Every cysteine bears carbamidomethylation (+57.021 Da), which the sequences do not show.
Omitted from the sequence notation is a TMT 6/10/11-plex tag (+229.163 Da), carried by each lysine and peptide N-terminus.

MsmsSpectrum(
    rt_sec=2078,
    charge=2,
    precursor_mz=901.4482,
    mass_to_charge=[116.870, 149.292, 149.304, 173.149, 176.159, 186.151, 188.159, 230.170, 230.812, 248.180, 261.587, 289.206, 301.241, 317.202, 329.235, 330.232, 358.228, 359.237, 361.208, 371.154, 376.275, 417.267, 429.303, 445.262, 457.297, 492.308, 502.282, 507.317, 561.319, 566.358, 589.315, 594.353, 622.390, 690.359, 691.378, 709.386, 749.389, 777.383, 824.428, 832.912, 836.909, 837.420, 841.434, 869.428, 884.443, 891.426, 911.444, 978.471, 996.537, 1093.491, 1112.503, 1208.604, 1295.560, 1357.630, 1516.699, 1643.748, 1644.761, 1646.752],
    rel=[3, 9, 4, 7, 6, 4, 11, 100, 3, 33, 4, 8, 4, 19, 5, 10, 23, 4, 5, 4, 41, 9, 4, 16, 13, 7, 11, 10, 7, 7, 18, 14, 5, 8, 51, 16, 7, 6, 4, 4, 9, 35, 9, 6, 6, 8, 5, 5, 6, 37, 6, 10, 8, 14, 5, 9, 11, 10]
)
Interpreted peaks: 230.170 [cleaved tag] | 289.206 [a1] | 317.202 [b1] | 376.275 [y1] | 417.267 [a2] | 445.262 [b2] | 502.282 [b3] | 561.319 [a4] | 589.315 [b4] | 690.359 [b5] | 691.378 [y3-H2O] | 709.386 [y3] | 777.383 [b6] | 824.428 [y4] | 891.426 [b7] | 911.444 [y5] | 978.471 [b8] | 1093.491 [b9] | 1112.503 [y7] | 1357.630 [y10]
Top hit: SQGSTSNSDWM(ox)K (80%); alternatively SQGSTSNSDW(ox)MK (10%)
Taxon: Mus musculus; Neutral mass: 1800.882 Da

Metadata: Species in the dataset: Homo sapiens and Mus musculus. Sample conditions: method: TMT isobaric labelling, high pH reversed-phase fractionation, nanoLC-MS/MS DDA; fraction: fraction 10. The peptides come from proteins digested with trypsin. The method of fragmentation was HCD.